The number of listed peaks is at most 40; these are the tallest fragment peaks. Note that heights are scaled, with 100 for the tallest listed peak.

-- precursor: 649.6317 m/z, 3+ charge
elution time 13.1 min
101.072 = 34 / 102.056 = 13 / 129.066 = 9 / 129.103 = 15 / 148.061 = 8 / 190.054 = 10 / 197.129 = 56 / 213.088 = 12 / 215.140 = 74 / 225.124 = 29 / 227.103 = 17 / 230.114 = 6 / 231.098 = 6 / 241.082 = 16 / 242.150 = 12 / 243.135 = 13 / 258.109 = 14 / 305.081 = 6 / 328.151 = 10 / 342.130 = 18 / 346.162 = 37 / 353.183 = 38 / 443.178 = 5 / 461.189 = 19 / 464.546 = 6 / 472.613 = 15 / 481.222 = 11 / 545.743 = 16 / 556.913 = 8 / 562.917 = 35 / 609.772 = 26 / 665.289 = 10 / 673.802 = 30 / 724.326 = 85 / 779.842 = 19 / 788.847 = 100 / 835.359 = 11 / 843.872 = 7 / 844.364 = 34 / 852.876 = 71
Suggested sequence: ELQETQQERENEREE (confidence 99%)
Modified residues: none; Elemental formula: C76H123N25O35; Calculated monoisotopic mass: 1945.8613 Da; Precursor mass error: +6.1 ppm; Observed mass: 1945.873 Da
Explained peaks: 148.061 = y1, 481.222 = y7^2, 545.743 = y8^2, 609.772 = y9^2, 673.802 = y10^2, 724.326 = y11^2, 788.847 = y12^2, 852.876 = y13^2, 243.135 = b2, 665.289 = y10-NH3^2, 779.842 = y12-H2O^2, 843.872 = y13-H2O^2, 844.364 = y13-NH3^2, 225.124 = b2-H2O, 353.183 = b3-H2O, 102.056 = a1, 215.140 = a2, 213.088 = ET-H2O internal, 230.114 = TQ internal, 231.098 = ET internal, 242.150 = LQ internal, 258.109 = QE internal, 101.072 = Imm-Q

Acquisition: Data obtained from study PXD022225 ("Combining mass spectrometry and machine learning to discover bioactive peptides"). The sample analysed here came from Mus musculus. Conditions of this sample: material: brain; strain: C57BL/KS; genotype: Lepr db/+; health: lean control; time: age 15 weeks. Data were acquired on peptides that had not been treated with a protease. Fragmentation technique: HCD.